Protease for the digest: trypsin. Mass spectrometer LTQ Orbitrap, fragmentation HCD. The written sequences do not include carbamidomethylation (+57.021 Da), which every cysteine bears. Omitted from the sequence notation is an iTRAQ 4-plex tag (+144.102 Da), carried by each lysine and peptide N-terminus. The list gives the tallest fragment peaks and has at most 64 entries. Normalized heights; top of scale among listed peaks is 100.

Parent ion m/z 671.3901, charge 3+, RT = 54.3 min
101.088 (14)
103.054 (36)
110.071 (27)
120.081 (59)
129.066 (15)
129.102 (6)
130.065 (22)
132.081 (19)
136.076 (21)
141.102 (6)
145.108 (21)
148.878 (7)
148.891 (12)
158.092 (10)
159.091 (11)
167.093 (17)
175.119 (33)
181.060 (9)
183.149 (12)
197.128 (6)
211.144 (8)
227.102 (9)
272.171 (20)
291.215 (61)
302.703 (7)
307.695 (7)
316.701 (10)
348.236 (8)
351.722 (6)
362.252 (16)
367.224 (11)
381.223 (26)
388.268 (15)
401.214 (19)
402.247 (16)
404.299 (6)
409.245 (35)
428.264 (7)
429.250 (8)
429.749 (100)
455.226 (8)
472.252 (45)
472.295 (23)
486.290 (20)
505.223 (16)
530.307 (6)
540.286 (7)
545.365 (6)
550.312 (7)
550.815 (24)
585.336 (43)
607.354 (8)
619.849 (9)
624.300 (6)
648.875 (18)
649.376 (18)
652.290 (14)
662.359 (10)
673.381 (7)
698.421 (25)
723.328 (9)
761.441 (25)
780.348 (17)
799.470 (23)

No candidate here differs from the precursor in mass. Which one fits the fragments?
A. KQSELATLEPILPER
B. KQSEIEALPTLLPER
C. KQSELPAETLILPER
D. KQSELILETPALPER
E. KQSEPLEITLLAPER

(E)

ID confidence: 99%
Ions assigned:
* 429.749 = b5^2
* 472.252 = y4
* 585.336 = y5
* 175.119 = y1
* 381.223 = b4^2
* 698.421 = y6
* 761.441 = b4
* 550.815 = b7^2
* 799.470 = y7
* 145.108 = tag ion
* 486.290 = b6^2
* 401.214 = y3
* 649.376 = b9-18^2 M+1
* 648.875 = b9-18^2
* 183.149 = int. PL-28
* 316.701 = b3^2
* 158.092 = y1-17
* 227.102 = int. EP
* 211.144 = int. PL
* 607.354 = b8^2
* 455.226 = y4-17
* 307.695 = b3-18^2
* 545.365 = b2